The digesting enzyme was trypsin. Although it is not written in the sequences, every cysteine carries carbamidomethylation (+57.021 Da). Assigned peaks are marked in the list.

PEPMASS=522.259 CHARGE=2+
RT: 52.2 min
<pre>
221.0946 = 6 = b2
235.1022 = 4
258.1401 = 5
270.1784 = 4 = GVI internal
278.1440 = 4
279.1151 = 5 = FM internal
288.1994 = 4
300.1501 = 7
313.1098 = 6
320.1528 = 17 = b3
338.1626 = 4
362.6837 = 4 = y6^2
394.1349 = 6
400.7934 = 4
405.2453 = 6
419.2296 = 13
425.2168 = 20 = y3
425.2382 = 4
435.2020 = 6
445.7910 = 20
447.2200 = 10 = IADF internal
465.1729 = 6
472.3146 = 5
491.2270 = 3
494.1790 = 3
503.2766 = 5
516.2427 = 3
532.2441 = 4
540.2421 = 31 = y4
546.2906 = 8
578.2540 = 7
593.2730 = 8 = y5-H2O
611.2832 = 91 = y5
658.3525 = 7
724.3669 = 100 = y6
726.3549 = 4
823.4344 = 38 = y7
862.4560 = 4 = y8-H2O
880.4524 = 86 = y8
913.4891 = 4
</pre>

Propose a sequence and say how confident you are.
{"YGVIADFMK": "very high"}

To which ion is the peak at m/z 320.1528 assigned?
You are looking at b3 at m/z 320.1528, which corresponds to the first 3 residues (YGV), charge 1+.

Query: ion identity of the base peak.
m/z 724.3669: y6, the last 6 residues (IADFMK), charge 1+.

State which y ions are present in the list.
y3, y4, y5, y6, y7 and y8.

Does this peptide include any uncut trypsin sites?
There are none.